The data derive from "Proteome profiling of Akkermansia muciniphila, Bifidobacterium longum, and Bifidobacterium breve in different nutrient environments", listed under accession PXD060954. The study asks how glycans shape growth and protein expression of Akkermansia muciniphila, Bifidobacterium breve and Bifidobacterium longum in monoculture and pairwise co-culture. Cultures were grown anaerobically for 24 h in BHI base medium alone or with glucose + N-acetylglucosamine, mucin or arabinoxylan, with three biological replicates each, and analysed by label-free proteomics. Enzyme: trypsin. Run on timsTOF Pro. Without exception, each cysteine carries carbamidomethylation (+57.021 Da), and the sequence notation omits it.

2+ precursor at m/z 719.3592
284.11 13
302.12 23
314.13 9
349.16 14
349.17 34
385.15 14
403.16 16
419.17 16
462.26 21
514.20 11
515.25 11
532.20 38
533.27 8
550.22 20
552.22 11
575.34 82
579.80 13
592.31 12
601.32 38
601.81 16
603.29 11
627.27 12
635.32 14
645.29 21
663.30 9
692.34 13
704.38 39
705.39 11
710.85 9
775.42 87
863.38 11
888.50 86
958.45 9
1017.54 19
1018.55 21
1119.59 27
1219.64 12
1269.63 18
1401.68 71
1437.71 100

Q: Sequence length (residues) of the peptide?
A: Length: 13 residues.

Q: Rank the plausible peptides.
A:
  MSTTELAELIDSK (99%)

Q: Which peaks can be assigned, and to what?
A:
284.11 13 unassigned
302.12 23 b3-H2O
314.13 9 unassigned
349.16 14 unassigned
349.17 34 y3
385.15 14 unassigned
403.16 16 b4-H2O
419.17 16 unassigned
462.26 21 y4
514.20 11 unassigned
515.25 11 unassigned
532.20 38 b5-H2O
533.27 8 unassigned
550.22 20 b5
552.22 11 unassigned
575.34 82 y5
579.80 13 unassigned
592.31 12 unassigned
601.32 38 y11-H2O(2+)
601.81 16 y11-NH3(2+)
603.29 11 unassigned
627.27 12 unassigned
635.32 14 unassigned
645.29 21 b6-H2O
663.30 9 b6
692.34 13 unassigned
704.38 39 y6
705.39 11 unassigned
710.85 9 p-NH3(2+)
775.42 87 y7
863.38 11 b8
888.50 86 y8
958.45 9 b9-H2O
1017.54 19 y9
1018.55 21 y9 isotope
1119.59 27 unassigned
1219.64 12 y11
1269.63 18 unassigned
1401.68 71 unassigned
1437.71 100 p

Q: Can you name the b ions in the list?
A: b5, b6 and b8.

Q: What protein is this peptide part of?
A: 30S ribosomal protein S1 (Amuc_0247, B2UME1), residues 1 to 13.

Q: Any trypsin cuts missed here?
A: Missed cleavages: none.